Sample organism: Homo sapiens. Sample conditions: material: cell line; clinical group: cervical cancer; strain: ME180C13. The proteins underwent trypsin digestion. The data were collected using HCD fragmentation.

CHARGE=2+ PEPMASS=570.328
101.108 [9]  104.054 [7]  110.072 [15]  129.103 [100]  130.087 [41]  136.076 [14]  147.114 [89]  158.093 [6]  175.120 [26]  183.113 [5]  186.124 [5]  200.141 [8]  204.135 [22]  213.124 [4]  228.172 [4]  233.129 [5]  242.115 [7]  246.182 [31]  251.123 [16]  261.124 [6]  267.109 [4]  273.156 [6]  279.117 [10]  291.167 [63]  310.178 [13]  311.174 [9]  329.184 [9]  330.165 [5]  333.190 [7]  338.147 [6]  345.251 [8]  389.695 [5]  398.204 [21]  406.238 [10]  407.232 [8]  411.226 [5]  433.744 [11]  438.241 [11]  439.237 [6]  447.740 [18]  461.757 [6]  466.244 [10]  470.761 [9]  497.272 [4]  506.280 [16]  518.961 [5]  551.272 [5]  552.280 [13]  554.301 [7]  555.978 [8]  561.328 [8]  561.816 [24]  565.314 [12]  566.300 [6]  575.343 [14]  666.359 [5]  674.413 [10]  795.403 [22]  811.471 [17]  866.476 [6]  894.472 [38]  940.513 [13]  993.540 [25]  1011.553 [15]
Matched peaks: 101.108 (a1) | 110.072 (Imm-H) | 129.103 (y1-18) | 130.087 (y1-17) | 147.114 (y1) | 183.113 (b2-17) | 200.141 (b2) | 228.172 (y2-18) | 246.182 (y2) | 267.109 (internal EH) | 311.174 (b3-18) | 329.184 (b3) | 330.165 (internal VTE) | 338.147 (internal AEH) | 345.251 (y3) | 389.695 (b7-17^2) | 398.204 (b7^2) | 406.238 (y7^2) | 447.740 (b8^2) | 461.757 (y8-18^2) | 466.244 (b4) | 470.761 (y8^2) | 497.272 (b9^2) | 506.280 (y9^2) | 561.328 (parent-18^2) | 561.816 (parent-17^2) | 565.314 (b5) | 575.343 (y5) | 666.359 (b6) | 674.413 (y6) | 795.403 (b7) | 811.471 (y7) | 866.476 (a8) | 894.472 (b8) | 940.513 (y8) | 993.540 (b9) | 1011.553 (y9)
Sequence: KAEHVTEVVK
Reliability: confident
Mods: none
Monoisotopic mass: 1138.6346 Da
Share of listed intensity explained: 68%
Backbone bonds with an ion: 9 of 9
Protein match: Tumor protein 63 (TP63, Q9H3D4)
Taxon: Homo sapiens
Precursor neutral mass: 1138.641 Da
Order not fixed by the main ion series: none